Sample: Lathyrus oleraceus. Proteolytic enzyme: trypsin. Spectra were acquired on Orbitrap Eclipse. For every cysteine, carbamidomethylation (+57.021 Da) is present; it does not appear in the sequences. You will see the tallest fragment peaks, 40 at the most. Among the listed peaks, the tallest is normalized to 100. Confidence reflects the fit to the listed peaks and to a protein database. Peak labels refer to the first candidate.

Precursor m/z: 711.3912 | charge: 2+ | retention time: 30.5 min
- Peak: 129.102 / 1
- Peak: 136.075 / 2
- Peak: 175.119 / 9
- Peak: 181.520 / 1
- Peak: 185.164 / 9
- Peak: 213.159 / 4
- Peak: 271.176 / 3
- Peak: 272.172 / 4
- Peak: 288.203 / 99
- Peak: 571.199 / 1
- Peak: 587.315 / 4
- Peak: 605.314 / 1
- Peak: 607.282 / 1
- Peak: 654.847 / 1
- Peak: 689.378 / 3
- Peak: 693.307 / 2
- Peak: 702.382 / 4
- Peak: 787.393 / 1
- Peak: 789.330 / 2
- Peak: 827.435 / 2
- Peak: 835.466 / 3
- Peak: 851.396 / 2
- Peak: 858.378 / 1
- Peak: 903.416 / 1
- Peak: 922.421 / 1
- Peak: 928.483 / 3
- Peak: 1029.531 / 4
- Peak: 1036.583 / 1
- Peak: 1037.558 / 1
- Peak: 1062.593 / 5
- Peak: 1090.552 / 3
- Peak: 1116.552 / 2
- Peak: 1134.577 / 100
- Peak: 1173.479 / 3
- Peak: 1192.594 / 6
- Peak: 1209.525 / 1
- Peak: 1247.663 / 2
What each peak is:
175.119	y1 +R
288.203	y2 +I
587.315	y5 +PSD
605.314	y10^2
654.847	y11^2 +V
213.159	b2 +IV
835.466	b7
1134.577	b10 +PSD
1247.663	b11 +I
271.176	y2-NH3
827.435	y7-NH3
928.483	y8-NH3
1029.531	y9-NH3
1192.594	y10-NH3
185.164	a2
702.382	precursor-H2O^2
136.075	imm Y
Candidate peptides:
#1 IVYTTTRPSDIR: 90%
Modifications: none
Formula: C62H104N18O20
Error: +0.3 ppm
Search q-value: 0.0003
Stretches of unproven order: Y3-R7, P8-D10